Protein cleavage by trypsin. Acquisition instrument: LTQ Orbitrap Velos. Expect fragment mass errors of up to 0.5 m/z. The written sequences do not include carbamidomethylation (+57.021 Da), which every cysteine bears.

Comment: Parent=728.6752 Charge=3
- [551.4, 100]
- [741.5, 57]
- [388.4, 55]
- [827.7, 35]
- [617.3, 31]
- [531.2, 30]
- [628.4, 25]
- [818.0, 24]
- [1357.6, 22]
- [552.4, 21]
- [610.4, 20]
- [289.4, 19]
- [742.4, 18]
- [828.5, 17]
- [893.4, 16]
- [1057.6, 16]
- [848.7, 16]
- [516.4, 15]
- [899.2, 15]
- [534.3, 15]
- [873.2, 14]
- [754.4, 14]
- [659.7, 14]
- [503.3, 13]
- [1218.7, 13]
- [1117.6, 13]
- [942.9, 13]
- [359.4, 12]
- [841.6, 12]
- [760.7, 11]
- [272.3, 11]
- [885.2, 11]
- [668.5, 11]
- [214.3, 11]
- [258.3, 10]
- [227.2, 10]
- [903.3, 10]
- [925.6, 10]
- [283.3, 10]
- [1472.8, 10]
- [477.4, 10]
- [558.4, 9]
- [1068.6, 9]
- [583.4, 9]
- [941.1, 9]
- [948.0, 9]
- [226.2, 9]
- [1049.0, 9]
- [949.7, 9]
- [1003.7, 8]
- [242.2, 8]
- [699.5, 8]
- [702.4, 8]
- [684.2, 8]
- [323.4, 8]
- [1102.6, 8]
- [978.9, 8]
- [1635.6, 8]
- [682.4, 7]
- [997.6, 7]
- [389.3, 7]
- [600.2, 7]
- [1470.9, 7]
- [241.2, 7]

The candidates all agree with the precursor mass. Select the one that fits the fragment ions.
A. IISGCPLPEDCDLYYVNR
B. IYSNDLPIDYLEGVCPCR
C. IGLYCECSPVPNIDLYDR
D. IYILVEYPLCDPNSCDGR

A fits best. Matched ions (b and y): 12 for A, 0 for B, 4 for C and 2 for D.

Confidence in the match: 0.99
Ions assigned: 227.2 -> b2, 272.3 -> y2-NH3, 289.4 -> y2, 388.4 -> y3, 389.3 -> y3 isotope, 503.3 -> a5, 531.2 -> b5, 534.3 -> y4-NH3, 551.4 -> y4, 552.4 -> y4 isotope, 610.4 -> b6-H2O, 628.4 -> b6, 741.5 -> b7, 742.4 -> b7 isotope, 827.7 -> y6 or y13(2+), 925.6 -> y7-NH3, 1102.6 -> y8, 1357.6 -> b12, 1470.9 -> b13